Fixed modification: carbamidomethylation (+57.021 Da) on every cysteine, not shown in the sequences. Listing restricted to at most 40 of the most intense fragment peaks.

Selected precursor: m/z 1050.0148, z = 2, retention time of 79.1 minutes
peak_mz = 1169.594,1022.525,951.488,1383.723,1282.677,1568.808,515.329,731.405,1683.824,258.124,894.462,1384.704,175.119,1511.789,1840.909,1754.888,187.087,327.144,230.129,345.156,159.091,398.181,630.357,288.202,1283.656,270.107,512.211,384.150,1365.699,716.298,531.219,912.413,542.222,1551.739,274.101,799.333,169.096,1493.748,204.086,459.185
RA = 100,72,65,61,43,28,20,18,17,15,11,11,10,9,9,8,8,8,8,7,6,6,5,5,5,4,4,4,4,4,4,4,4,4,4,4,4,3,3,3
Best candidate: AWSADGQTLFAGYTDNIIR
Probability correct: 99%
Calculated mass: 2098.0120 Da
Precursor error: +1.5 ppm
Explained intensity: 87%
From protein: Guanine nucleotide-binding protein subunit beta-like protein (SMACR_07639, A0A8S9A073)
Protein's organism: Sordaria macrospora
Observed mass: 2098.015 Da
Cleavage: one end was not made by the enzyme
Stretches of unproven order: A1-W2, N16-I17
Annotation: 159.09 imm W, 175.12 y1, 230.13 a2, 258.12 b2, 274.10 internal-SAD, 288.20 y2, 327.14 b3-H2O, 345.16 b3, 398.18 b4-H2O, 515.33 y4, 531.22 b5, 630.36 y5, 716.30 b7, 731.41 y6, 799.33 b8-H2O, 894.46 y7, 912.41 b9-H2O, 951.49 y8, 1022.53 y9, 1169.59 y10, 1282.68 y11, 1383.72 y12, 1511.79 y13, 1568.81 y14, 1683.82 y15

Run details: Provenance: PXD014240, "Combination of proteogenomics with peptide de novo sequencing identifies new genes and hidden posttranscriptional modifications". The sample was obtained from Sordaria macrospora. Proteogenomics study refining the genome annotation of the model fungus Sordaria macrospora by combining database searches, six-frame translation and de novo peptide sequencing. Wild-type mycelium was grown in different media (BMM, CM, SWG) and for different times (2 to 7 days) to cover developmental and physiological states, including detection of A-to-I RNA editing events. Sample conditions: strain: R19027 (wild type); genotype: wild type; genome: PRJNA391581; material: mycelium; time: 7 days; medium: BMM liquid medium; method: trypsin digestion, pH 8. Proteins were proteolysed with trypsin.